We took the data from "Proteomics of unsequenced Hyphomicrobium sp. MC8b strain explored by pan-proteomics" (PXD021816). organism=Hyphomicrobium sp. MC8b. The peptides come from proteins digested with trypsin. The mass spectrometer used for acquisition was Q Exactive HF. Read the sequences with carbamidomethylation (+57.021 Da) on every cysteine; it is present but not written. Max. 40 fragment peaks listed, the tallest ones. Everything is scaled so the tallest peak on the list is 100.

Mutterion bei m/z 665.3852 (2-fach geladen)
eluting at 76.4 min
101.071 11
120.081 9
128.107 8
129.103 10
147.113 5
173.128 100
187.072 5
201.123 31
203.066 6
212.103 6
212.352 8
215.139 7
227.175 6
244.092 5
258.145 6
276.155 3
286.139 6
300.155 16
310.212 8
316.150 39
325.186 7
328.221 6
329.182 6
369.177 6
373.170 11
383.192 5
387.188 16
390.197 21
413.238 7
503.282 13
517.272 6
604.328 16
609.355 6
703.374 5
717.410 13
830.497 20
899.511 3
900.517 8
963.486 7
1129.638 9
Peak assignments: none
Leading candidate: unidentified
Neutral mass: 1328.756 Da